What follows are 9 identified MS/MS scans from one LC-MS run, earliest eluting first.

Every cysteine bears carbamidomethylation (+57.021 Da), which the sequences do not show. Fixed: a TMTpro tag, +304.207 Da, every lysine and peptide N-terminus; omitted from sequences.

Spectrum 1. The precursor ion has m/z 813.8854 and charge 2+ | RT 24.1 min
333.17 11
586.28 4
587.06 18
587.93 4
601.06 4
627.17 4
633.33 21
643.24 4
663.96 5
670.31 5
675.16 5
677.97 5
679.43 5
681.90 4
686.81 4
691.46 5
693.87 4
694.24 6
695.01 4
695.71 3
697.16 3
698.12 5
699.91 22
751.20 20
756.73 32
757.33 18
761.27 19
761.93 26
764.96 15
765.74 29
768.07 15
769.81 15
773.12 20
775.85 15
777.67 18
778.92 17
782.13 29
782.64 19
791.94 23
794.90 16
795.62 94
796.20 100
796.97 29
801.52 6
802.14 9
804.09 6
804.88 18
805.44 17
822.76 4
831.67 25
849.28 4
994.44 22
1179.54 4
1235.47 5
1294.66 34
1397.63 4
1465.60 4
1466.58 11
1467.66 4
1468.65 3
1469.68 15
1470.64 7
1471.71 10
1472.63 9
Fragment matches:
- y3, 333.17
- y6, 633.33
- b5-NH3, 761.27
- precursor-H2O++, 804.88
- y8, 849.28
- b7, 994.44
- b9, 1179.54
- y12, 1235.47
- b10, 1294.66
Sequences that fit: {"SSANNTDNADGTR": "90%"}
Precursor mass error: -0.2 ppm

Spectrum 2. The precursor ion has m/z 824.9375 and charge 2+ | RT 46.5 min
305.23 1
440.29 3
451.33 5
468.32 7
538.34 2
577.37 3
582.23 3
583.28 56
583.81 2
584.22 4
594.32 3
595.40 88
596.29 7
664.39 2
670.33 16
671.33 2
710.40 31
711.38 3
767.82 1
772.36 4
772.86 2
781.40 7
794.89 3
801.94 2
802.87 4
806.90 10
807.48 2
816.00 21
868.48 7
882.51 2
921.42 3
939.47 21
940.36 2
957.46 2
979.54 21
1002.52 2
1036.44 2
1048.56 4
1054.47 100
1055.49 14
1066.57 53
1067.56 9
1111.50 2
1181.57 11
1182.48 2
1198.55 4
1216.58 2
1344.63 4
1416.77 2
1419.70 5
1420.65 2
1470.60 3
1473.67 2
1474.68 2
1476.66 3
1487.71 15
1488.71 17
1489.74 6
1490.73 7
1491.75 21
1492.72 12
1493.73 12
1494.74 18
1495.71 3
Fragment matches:
- a1, 440.29
- y1, 451.33
- b1, 468.32
- y2, 538.34
- y3-H2O, 577.37
- b2, 583.28
- y3, 595.40
- y3 isotope, 596.29
- b3, 670.33
- b3 isotope, 671.33
- y4, 710.40
- y4 isotope, 711.38
- y5, 781.40
- precursor-H2O++, 816.00
- b5, 868.48
- b6-H2O, 921.42
- b6, 939.47
- b6 isotope, 940.36
- y7, 979.54
- b7-H2O, 1036.44
- y8-H2O, 1048.56
- b7, 1054.47
- b7 isotope, 1055.49
- y8, 1066.57
- y8 isotope, 1067.56
- b8, 1111.50
- y9, 1181.57
- y9 isotope, 1182.48
- b9, 1198.55
Sequences that fit: {"YDSPTADGSK": "99%"}
Precursor mass error: +0.2 ppm

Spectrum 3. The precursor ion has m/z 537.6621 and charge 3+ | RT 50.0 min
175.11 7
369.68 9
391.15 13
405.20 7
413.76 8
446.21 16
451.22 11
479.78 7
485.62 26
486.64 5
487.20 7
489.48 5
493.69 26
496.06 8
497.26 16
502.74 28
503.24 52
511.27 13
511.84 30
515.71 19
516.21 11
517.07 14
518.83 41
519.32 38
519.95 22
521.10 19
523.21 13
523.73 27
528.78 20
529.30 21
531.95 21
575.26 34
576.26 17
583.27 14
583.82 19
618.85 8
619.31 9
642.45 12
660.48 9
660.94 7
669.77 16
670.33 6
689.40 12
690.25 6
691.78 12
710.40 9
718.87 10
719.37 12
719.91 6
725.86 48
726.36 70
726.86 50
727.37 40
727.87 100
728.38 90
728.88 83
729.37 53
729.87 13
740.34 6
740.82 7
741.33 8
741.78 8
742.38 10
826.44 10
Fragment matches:
- y1, 175.11
- y4, 446.21
- b4++, 518.83
- precursor-H2O+++, 531.95
- y5, 575.26
- y5 isotope, 576.26
- b5++, 583.82
- b6++, 619.31
- b7++, 669.77
- b8++, 719.37
Sequences that fit: {"KALDEATVR": "90%"}
Precursor mass error: -0.2 ppm

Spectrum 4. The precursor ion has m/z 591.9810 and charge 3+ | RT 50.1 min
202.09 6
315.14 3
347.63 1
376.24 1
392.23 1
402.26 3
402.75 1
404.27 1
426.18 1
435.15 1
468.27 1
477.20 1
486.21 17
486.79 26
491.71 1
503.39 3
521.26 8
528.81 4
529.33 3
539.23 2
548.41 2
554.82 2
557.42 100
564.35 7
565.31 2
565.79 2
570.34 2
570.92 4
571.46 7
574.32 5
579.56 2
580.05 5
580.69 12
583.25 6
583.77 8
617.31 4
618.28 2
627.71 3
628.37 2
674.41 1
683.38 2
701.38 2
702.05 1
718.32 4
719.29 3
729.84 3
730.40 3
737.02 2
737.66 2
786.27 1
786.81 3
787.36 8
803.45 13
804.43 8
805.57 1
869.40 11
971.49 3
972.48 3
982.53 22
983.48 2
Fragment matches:
- y9++, 486.21
- b2, 503.39
- b8++, 528.81
- y6, 718.32
- b5, 803.45
- b5 isotope, 804.43
- y9, 971.49
Sequences that fit: {"VVNGEPGVTPDTER": "90%"}
Precursor mass error: -1.0 ppm

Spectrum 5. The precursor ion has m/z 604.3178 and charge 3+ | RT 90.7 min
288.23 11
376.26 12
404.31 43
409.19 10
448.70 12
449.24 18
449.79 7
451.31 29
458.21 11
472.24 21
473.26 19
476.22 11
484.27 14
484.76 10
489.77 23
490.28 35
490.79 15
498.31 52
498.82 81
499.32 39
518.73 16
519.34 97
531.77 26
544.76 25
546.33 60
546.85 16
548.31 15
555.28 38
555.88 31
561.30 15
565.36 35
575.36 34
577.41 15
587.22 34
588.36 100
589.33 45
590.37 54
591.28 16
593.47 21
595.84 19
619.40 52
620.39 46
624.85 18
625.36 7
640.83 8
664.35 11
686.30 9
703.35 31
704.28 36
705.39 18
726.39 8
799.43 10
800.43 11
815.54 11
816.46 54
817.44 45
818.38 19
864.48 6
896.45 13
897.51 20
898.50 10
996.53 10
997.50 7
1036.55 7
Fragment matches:
- y2, 288.23
- y7++, 409.19
- y8++, 458.21
- b6++, 498.31
- b7++, 555.28
- b9++, 640.83
- y6, 703.35
- y7, 816.46
- b5, 896.45
Sequences that fit: {"SWFGNVLNGEDLR": "90%"}
Precursor mass error: -1.0 ppm

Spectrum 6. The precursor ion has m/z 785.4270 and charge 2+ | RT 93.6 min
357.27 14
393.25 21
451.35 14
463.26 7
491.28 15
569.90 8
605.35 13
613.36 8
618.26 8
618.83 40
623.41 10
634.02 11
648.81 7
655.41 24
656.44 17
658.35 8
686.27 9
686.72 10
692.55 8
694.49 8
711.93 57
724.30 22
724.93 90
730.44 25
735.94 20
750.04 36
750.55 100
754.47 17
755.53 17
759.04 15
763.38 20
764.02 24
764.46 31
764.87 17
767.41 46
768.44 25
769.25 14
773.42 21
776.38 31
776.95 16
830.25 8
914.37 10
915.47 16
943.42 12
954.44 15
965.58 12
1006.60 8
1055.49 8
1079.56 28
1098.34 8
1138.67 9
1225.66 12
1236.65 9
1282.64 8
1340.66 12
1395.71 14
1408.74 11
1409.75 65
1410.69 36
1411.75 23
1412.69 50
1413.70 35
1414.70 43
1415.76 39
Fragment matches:
- a1, 463.26
- b1, 491.28
- b2, 605.35
- a3, 763.38
- b3-H2O, 773.42
- precursor-H2O++, 776.38
- b4, 954.44
- y8, 965.58
- b5, 1055.49
- y9, 1079.56
- b7, 1225.66
- b8, 1282.64
- b9, 1395.71
Sequences that fit: {"WNWYTGLGLR": "90%"}
Precursor mass error: -1.9 ppm

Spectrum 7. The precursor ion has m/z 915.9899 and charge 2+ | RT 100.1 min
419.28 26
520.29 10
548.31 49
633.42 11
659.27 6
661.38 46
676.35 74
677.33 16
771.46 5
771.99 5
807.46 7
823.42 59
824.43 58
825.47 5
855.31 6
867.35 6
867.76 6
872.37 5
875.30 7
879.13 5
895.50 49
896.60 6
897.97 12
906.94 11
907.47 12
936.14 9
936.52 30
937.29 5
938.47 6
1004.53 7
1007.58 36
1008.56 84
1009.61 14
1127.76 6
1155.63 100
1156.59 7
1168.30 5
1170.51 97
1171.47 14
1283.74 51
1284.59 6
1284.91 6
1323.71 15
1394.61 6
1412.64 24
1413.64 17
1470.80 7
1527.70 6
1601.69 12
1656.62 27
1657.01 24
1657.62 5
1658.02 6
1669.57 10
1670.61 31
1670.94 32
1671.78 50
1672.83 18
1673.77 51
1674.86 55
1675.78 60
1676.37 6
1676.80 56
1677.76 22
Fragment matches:
- b1, 419.28
- a2, 520.29
- b2, 548.31
- a3, 633.42
- y6-NH3, 659.27
- b3, 661.38
- y6, 676.35
- y6 isotope, 677.33
- b4-NH3, 807.46
- y7, 823.42
- a5, 867.35
- b5, 895.50
- b5 isotope, 896.60
- precursor-H2O++, 906.94
- y8, 936.52
- y9, 1007.58
- b6, 1008.56
- b6 isotope, 1009.61
- b7, 1155.63
- b7 isotope, 1156.59
- y10, 1170.51
- y10 isotope, 1171.47
- y11, 1283.74
- y11 isotope, 1284.59
- b9, 1323.71
- y12-H2O, 1394.61
- y12, 1412.64
- y12 isotope, 1413.64
- b10, 1470.80
- b12, 1657.01
Sequences that fit: {"NEIYALFPAFADR": "99%"}
Precursor mass error: +0.9 ppm

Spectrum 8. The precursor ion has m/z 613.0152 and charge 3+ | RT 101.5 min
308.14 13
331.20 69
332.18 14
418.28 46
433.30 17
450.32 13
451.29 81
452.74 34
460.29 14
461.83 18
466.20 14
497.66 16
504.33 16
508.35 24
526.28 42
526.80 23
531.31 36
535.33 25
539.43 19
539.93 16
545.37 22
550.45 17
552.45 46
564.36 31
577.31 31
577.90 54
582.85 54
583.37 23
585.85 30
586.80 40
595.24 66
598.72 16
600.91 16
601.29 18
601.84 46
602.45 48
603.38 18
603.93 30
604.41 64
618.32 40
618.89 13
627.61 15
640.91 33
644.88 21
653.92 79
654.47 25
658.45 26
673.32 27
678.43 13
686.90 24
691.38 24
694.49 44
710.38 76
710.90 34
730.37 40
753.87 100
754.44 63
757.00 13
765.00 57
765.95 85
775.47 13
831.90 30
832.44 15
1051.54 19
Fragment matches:
- y3, 331.20
- y4, 418.28
- b7++, 526.28
- y5, 531.31
- b8++, 582.85
- y6, 602.45
- y6 isotope, 603.38
- b9++, 618.32
- b10-H2O++, 644.88
- b10++, 653.92
- y7, 673.32
- b11++, 710.38
- b12++, 753.87
- b14++, 831.90
- b7, 1051.54
Sequences that fit: {"VAFWGEGLAALSGVR": "90%"}
Precursor mass error: +1.0 ppm

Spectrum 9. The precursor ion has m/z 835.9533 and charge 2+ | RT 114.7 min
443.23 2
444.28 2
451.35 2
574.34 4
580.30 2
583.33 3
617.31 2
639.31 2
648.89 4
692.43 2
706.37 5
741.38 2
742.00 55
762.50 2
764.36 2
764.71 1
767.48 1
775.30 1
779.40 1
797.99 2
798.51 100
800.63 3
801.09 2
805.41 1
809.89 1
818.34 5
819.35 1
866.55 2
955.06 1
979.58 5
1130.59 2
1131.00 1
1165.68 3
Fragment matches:
- y7, 692.43
- b5, 866.55
- b6, 979.58
- b8, 1165.68
Sequences that fit: {"LDAYVISVMDALG": "90%"}
Precursor mass error: -0.1 ppm

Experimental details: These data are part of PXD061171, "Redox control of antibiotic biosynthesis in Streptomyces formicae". The biological material was derived from Streptomyces formicae. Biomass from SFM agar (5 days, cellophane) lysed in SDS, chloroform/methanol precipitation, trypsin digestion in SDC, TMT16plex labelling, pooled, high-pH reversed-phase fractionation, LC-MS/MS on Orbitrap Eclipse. Sample conditions: material: whole-cell biomass; medium: SFM agar; time: 5 days growth. Digestion was done with trypsin. Spectra were acquired by CID fragmentation; the instrument was Orbitrap Eclipse. Fragment masses are of low resolution, good to about 0.5 m/z.